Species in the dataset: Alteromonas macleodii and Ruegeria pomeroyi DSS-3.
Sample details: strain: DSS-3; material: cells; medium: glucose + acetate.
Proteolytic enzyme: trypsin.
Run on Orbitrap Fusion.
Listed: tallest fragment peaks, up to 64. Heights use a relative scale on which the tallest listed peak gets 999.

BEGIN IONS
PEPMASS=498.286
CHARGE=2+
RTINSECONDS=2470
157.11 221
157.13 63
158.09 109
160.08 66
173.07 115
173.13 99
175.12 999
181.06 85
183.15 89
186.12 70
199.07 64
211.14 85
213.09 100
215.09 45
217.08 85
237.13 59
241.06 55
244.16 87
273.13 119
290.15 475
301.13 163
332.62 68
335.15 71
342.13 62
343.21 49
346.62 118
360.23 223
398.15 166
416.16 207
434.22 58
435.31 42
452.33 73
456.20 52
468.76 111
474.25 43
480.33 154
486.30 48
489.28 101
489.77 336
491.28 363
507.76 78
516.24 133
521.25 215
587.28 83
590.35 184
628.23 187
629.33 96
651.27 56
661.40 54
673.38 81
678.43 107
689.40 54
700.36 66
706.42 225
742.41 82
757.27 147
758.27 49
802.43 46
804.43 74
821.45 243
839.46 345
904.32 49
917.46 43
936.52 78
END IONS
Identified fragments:
y1 +R	175.12
y2 +D	290.15
y4 +PE	516.24
y5 +L	629.33
y6 +I	742.41
y7 +P	839.46
b4	480.33
b6 +PE	706.42
b7 +D	821.45
y1-H2O	157.11
y1-NH3	158.09
b2-NH3	237.13
b6-NH3	689.40
b7-NH3	804.43
a4	452.33
a6	678.43
prec-H2O(2+)	489.28
prec-NH3(2+)	489.77
int. PI-CO	183.15
int. PI	211.14
int. PED	342.13
Top hit: RPILPEDR, 99%
PTMs: none
Chemical formula: C43H74N14O13
Intensity explained: 49%
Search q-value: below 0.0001
Protein's organism: Ruegeria pomeroyi
Observed mass: 994.557 Da
Residues whose order the peaks leave open: P5-E6